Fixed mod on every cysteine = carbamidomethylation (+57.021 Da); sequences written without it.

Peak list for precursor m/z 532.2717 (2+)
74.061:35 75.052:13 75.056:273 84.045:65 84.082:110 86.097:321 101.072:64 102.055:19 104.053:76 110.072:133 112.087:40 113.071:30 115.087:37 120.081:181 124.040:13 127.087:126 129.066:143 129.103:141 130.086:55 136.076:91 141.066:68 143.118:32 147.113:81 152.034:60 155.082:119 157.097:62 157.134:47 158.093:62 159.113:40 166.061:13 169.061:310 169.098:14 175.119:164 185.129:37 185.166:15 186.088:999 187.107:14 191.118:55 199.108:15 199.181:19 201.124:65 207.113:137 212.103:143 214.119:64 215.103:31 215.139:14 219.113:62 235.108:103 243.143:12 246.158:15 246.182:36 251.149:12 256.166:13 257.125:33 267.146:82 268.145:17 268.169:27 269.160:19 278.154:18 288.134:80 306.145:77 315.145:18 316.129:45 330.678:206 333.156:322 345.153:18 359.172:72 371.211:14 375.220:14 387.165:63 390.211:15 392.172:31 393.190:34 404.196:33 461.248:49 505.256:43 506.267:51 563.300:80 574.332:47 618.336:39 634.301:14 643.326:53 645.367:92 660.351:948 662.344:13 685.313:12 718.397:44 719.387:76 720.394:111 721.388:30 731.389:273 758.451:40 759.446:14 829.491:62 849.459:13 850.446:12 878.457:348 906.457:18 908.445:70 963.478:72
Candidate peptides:
1. GQFAPGIMSR | 0.99
Modified residues: none
Molecular formula: C46H74N14O13S
Calculated monoisotopic mass: 1062.5280 Da
Precursor error: +0.7 ppm
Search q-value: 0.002
Protein's organism: Paracoccus denitrificans
Residues the ladder does not order: G1-Q2, G6-I7, M8-S9
Fragment ions: 84.05: immonium Q-NH3, 86.10: immonium L/I, 101.07: immonium Q, 104.05: immonium M, 112.09: immonium R-NH3, 120.08: immonium F, 127.09: int PG-CO, 155.08: int PG, 158.09: a2, 169.06: b2-NH3, 169.10: int AP, 175.12: y1, 186.09: b2, 191.12: int FA-CO, 219.11: int FA, 315.15: b3-H2O, 316.13: b3-NH3, 330.68: y6++, 333.16: b3, 387.17: b4-NH3, 393.19: y3, 404.20: b4, 563.30: y5, 643.33: y6-NH3, 660.35: y6, 731.39: y7, 878.46: y8

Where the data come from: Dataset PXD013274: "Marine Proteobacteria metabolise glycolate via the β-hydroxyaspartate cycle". Organism of origin: Paracoccus denitrificans PD1222. Conditions of this sample: strain: PD1222; material: cells; time: mid-exponential phase; extract: SDS lysate, tryptic peptides (SP3). The enzyme used for digestion was trypsin. Measured on Q Exactive.